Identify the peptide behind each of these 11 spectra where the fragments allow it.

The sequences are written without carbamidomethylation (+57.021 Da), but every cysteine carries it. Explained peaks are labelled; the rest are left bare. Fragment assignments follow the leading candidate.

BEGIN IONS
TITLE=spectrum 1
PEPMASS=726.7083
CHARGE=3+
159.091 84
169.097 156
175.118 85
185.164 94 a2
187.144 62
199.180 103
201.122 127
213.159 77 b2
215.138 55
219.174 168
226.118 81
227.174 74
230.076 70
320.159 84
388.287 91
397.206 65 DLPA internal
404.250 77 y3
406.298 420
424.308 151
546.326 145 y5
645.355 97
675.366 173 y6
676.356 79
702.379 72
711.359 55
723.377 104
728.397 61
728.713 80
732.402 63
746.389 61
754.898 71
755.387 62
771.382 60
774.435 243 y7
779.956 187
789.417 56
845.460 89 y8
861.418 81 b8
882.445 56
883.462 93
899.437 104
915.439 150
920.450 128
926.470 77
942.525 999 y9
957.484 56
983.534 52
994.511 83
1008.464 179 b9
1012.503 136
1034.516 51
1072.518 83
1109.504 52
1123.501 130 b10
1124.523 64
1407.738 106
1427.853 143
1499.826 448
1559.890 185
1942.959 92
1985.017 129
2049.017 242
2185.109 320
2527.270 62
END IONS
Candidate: LVSQDNFGFDLPAVEAATK(fo)K
How sure: 0.65
Other contenders: LVSQDNFGFDLPAVEAATKK(fo) [0.25]
Too few site-determining ions to place the modification firmly.

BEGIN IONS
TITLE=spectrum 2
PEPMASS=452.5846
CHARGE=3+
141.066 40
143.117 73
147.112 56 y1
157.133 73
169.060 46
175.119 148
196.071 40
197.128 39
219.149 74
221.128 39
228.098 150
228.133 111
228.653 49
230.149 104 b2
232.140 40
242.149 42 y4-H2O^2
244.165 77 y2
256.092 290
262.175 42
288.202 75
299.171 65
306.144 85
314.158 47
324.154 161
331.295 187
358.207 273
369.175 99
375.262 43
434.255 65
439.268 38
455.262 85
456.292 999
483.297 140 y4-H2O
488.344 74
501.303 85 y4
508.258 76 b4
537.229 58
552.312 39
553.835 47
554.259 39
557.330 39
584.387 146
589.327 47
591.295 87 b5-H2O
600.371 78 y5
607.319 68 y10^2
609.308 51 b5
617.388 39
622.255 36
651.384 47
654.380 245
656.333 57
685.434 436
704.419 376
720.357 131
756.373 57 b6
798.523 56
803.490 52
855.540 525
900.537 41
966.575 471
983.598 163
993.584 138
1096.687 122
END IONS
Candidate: K(me)SMFTFVEKPK
How sure: 0.40
Other contenders: anything else [0.60]

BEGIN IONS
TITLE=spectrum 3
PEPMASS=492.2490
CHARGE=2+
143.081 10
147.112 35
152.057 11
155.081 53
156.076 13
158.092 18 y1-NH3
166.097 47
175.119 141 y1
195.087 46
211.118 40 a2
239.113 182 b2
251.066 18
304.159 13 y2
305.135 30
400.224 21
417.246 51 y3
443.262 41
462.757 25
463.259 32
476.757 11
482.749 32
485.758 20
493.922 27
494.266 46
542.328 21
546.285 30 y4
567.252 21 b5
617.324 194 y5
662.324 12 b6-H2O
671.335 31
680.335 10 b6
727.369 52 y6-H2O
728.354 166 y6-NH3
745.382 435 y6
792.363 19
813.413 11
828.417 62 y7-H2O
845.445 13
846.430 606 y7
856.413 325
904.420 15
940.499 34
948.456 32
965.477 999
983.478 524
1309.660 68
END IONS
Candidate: HTQAELQ(deam)R
How sure: 0.99

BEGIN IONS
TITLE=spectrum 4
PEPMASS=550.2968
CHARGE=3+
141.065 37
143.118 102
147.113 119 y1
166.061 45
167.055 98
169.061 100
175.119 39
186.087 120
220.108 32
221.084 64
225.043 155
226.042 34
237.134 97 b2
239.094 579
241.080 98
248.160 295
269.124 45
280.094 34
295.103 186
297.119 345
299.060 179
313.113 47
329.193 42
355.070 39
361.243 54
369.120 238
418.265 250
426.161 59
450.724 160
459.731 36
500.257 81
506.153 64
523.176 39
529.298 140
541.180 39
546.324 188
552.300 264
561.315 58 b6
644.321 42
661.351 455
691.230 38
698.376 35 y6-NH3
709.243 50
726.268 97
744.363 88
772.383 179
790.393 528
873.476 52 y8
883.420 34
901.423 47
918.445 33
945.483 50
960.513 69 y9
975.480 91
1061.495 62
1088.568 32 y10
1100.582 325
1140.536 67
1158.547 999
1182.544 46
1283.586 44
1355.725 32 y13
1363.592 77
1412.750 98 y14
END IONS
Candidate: VHGPGIQSGTTNK(me)PNK
How sure: 0.35
Other contenders: anything else [0.65]

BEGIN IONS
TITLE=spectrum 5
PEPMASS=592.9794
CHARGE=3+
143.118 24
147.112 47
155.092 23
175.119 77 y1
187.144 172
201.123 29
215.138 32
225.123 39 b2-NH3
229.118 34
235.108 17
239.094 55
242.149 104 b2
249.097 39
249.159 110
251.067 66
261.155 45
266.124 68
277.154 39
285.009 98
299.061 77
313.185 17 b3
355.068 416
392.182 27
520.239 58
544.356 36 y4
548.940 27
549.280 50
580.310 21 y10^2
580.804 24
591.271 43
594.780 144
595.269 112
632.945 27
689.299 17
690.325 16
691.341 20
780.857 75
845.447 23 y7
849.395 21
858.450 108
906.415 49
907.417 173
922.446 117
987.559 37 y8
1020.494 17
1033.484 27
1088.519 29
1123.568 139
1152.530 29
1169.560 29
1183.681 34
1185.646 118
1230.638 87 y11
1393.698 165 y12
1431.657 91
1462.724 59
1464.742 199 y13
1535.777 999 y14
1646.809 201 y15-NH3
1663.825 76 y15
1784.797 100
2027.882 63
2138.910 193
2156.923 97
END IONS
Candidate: LQAAYAGDK(me)ADDIQKR
How sure: 0.85
Other contenders: anything else [0.15]

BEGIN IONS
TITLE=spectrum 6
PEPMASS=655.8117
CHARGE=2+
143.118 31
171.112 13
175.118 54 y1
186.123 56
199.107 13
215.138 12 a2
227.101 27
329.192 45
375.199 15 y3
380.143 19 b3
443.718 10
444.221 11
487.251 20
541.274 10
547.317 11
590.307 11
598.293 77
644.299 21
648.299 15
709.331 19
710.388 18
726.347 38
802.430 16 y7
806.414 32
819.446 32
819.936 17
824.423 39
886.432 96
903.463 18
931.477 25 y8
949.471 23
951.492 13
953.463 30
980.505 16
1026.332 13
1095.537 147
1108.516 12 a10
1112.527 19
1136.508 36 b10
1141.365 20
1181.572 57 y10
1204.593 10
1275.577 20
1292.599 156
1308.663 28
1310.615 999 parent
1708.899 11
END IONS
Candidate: ELDESLQVAER and a sodium ion in place of a proton (+21.982 Da), position not fixed by the fragments
How sure: 0.40
Other contenders: anything else [0.60]

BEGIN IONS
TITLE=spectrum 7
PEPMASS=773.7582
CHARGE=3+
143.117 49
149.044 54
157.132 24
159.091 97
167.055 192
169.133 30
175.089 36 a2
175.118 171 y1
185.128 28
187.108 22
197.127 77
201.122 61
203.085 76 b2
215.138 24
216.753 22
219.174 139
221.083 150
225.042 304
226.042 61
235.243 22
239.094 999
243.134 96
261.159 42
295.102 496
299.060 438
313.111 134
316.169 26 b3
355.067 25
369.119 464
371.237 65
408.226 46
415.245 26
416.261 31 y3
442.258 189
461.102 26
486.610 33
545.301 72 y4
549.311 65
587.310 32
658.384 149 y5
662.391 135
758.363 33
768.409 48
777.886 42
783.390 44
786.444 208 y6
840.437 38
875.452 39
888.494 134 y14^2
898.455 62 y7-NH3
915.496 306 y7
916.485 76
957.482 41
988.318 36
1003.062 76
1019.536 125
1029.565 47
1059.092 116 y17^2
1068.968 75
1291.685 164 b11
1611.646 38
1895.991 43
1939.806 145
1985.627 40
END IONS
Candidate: MALEVYK(me)LSLEIEQLELQR
How sure: 0.65
Other contenders: MALEVYKLSLE(me)IEQLELQR [0.15]; anything else [0.20]
Too few site-determining ions to place the modification firmly.

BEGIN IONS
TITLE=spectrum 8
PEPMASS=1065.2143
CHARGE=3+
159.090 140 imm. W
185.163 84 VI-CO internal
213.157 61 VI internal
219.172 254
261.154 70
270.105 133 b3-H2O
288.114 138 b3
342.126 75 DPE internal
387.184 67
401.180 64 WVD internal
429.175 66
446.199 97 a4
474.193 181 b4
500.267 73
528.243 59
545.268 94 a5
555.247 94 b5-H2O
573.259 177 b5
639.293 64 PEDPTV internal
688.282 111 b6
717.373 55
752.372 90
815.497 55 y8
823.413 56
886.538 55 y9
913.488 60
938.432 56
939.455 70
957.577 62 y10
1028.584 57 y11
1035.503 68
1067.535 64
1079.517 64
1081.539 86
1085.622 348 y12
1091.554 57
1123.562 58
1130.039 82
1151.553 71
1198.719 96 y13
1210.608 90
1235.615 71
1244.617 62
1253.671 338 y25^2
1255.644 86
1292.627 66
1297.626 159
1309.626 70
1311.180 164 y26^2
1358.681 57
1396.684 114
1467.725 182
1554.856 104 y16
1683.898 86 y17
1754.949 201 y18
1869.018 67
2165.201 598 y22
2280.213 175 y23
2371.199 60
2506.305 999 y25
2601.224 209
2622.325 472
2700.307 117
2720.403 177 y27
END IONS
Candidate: GTEWVDPEDPTVIAENELLGAAAAIEAAAK(me)K
How sure: 0.25
Other contenders: GTEWVDPEDPTVIAENELLGAAAAIE(me)AAAKK [0.05]; anything else [0.70]
Too few site-determining ions to place the modification firmly.

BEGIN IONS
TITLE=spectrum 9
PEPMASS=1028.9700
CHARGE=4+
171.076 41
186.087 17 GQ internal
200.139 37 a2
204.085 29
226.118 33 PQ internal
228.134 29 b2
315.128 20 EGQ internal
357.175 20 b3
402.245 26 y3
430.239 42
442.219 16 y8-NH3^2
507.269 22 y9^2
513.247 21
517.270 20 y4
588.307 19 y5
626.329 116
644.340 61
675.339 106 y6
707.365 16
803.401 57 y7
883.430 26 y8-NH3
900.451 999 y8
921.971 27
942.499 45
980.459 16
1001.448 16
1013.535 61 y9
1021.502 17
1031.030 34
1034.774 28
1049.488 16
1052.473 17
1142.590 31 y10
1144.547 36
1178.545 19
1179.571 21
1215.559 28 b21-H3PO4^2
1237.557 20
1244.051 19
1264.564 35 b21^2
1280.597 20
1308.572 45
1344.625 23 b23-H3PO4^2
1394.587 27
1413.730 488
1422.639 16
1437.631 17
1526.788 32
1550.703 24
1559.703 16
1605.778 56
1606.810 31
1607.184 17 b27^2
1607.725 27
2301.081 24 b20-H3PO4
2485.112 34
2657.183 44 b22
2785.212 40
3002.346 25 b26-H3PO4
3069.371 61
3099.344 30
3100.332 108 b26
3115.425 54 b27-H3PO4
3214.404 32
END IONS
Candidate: NLEEEENLGKGEYQES(ph)LRSLEEEGQELPQSADVQR
How sure: 0.40
Other contenders: NLEEEENLGKGEYQESLRS(ph)LEEEGQELPQSADVQR [0.35]; anything else [0.25]
Too few site-determining ions to place the modification firmly.

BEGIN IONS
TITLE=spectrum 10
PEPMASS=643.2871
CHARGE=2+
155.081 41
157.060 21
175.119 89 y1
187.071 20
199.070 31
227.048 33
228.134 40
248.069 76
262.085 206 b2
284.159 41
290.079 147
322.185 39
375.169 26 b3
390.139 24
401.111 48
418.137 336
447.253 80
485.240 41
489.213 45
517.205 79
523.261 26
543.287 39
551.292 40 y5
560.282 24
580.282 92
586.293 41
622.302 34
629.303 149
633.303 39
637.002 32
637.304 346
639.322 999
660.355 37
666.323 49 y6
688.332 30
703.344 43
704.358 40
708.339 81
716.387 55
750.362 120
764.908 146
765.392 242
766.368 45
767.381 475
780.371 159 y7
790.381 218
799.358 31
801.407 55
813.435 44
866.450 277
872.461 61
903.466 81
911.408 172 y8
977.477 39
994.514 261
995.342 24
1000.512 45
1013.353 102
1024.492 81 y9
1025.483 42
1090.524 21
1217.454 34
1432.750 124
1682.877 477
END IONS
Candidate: TCIMNN(deam)GVGYR
How sure: 0.90

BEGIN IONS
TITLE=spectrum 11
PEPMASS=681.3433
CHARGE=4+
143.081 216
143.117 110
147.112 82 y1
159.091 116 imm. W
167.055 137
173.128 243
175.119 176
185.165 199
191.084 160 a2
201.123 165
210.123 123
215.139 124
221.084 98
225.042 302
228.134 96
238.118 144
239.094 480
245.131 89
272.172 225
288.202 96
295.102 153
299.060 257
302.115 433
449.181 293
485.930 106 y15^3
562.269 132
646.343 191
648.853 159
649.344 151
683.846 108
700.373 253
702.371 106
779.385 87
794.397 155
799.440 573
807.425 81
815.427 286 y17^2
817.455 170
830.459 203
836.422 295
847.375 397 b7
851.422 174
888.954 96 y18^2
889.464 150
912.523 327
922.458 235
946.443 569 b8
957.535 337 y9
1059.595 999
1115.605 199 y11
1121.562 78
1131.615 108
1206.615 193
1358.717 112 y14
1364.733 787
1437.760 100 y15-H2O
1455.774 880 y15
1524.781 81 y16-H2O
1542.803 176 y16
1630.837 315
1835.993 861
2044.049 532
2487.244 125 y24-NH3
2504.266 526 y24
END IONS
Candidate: SMWEK(me)GNVFSSPTAAGTPNKETAGLK
How sure: 0.30
Other contenders: SMWE(me)KGNVFSSPTAAGTPNKETAGLK [0.05]; anything else [0.65]
Too few site-determining ions to place the modification firmly.

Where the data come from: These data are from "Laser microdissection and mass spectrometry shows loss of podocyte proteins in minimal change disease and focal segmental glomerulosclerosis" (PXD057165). Material from Homo sapiens was analysed. Proteins were subjected to digestion with trypsin. Instrument = Q Exactive.